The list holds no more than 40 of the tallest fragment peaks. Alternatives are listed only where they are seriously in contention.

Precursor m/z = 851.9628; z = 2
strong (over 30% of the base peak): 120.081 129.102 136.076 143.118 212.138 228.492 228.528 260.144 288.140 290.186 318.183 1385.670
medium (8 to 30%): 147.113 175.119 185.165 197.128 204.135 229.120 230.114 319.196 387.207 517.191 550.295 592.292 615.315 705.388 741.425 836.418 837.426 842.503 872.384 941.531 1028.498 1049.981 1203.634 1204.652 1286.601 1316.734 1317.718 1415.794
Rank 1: VM(cam)VLDFVTPTPLGTR 0.50; alternatively (cam)-VMVLDFVTPTPLGTR 0.25
Localization is not certain.
Precursor neutral mass: 1701.911 Da
Annotation (best match): y1 at 175.119, y7 at 741.425, y9 at 941.531, y11 at 1203.634, y12 at 1316.734, y13 at 1415.794, b2 at 288.140, b3 at 387.207, b5 at 615.315, a2 at 260.144, immonium F at 120.081

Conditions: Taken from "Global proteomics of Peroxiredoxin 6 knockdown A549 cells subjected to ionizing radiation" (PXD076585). The material is from Homo sapiens. The digestion used trypsin. Spectra from Orbitrap Exploris 480, fragmentation method HCD.